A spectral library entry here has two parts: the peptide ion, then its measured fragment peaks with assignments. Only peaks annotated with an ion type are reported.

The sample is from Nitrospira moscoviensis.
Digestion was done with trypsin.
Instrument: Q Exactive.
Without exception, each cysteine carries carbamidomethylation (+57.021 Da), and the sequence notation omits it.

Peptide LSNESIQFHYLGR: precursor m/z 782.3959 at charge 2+
1249.621 / 199 <y10>
1120.585 / 501 <y9>
1033.559 / 510 <y8>
920.465 / 1000 <y7>
903.452 / 166 <y7-17>
792.414 / 534 <y6>
725.860 / 317 <y12(2+)>
645.345 / 513 <y5>
508.288 / 607 <y4>
345.223 / 283 <y3>
331.122 / 275 <internal-SNE>
313.113 / 315 <internal-SNE-18>
244.091 / 291 <internal-NE>
242.148 / 144 <internal-IQ>
232.140 / 397 <y2>
202.081 / 234 <internal-SN>
201.122 / 180 <b2>
175.118 / 170 <y1>
173.128 / 220 <a2>
110.071 / 148 <immonium H>
Certainty: 0.99

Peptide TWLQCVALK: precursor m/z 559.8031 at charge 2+
718.385 / 136 <y6>
590.324 / 187 <y5>
402.180 / 118 <internal-LQC>
331.232 / 168 <y3>
331.141 / 152 <internal-CVA>
288.133 / 604 <b2>
260.196 / 123 <y2>
260.138 / 1000 <a2>
159.091 / 187 <immonium W>
147.112 / 286 <y1>
130.086 / 215 <y1-17>
129.102 / 199 <y1-18>
101.071 / 143 <immonium Q>
86.097 / 956 <immonium L/I>
84.081 / 132 <immonium K-17>
84.045 / 115 <immonium Q-17>
Certainty: 0.99